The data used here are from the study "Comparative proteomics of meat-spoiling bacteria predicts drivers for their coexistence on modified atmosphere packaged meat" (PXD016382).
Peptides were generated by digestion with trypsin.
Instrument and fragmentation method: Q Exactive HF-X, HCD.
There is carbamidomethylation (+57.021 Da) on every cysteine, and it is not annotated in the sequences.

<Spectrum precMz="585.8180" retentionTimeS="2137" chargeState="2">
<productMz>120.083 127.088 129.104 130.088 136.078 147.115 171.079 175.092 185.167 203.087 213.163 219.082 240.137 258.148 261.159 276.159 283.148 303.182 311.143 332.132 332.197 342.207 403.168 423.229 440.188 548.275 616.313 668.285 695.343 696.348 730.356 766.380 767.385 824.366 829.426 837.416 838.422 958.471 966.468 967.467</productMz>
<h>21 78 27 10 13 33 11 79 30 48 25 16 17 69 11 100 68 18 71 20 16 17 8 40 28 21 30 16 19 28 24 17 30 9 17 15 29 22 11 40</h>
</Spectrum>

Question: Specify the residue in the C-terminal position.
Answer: Arginine, i.e. R.

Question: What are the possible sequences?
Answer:
#1 VLEVNPTDQR, probability 99%

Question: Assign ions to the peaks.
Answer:
mz,ion
303.182,y2
616.313,y5
730.356,y6
829.426,y7
958.471,y8
213.163,b2
342.207,b3
185.167,a2
Looks chimeric with: AMEAAFSEANK/2 at m/z 584.78, with y1 147.115, b2 203.087, y2 261.159, b3 332.132, y3 332.197, b4 403.168, y5 548.275, y6 695.343, y7 766.380, y8 837.416, y9 966.468